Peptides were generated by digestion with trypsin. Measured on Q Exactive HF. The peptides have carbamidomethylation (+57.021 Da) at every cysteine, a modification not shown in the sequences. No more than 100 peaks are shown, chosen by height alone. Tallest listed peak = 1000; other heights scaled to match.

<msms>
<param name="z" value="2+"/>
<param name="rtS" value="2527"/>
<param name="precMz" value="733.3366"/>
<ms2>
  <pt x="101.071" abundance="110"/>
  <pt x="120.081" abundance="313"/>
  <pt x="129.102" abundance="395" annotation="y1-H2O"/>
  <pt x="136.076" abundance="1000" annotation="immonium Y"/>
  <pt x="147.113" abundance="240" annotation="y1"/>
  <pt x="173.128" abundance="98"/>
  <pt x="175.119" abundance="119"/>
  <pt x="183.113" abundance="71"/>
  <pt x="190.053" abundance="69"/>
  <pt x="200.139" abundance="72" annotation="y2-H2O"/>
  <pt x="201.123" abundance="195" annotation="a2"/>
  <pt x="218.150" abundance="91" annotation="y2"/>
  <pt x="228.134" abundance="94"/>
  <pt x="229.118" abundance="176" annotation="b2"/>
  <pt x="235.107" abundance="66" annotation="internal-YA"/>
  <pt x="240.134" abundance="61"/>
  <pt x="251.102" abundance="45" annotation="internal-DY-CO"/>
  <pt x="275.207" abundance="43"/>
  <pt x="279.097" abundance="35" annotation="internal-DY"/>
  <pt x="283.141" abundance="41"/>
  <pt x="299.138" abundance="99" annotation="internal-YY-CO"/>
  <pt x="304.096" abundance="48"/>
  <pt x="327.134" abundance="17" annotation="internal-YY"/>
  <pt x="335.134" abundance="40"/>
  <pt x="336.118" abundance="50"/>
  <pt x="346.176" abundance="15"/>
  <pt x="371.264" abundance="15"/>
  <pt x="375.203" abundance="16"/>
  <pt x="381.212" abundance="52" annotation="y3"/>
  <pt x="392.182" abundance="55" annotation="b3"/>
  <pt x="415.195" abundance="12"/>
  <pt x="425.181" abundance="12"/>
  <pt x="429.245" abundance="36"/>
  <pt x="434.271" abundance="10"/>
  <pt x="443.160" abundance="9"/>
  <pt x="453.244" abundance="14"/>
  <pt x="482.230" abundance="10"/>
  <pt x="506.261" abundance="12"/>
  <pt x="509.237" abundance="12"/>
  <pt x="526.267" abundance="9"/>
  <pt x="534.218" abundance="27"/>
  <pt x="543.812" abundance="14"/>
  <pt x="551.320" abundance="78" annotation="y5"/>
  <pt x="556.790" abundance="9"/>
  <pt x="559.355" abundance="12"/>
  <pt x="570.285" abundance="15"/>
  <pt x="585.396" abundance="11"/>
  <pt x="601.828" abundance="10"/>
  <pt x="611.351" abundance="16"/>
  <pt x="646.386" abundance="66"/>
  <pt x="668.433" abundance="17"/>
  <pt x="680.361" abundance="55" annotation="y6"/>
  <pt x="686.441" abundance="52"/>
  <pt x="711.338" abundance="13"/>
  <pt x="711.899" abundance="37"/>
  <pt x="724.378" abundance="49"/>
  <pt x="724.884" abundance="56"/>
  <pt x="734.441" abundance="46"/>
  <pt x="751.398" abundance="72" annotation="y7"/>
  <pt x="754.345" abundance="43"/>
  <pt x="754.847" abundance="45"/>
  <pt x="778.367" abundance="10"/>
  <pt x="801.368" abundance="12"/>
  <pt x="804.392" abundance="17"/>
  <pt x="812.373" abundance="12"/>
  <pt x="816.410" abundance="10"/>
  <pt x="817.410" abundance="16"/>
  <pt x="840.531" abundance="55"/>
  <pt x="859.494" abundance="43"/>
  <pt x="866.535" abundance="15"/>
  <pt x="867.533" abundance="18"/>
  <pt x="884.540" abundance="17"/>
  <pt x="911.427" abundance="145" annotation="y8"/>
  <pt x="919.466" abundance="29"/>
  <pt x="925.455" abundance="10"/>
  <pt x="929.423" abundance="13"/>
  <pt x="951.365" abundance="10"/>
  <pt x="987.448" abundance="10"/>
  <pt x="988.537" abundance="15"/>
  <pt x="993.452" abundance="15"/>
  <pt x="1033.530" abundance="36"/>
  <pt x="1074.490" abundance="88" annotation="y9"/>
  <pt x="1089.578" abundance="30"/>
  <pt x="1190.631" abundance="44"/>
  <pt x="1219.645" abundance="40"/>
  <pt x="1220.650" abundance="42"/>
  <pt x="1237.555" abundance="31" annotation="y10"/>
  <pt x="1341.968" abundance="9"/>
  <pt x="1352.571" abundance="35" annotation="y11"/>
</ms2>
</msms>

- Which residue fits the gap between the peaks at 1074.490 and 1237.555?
  The residue mass of tyrosine (Y) is 163.063, which matches the gap of 163.065.

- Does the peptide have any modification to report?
  No modifications to list.

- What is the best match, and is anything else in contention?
  IDYYCAEGLYAK (0.99)

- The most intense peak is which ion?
  For m/z 136.076, the assignment is immonium Y: the immonium ion of tyrosine.

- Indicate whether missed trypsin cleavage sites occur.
  Zero missed sites.

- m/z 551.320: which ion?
  Ion y5 is the peak at m/z 551.320: the last 5 residues (GLYAK), charge 1+.

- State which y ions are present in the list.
  y1, y2, y3, y5, y6, y7, y8, y9, y10 and y11.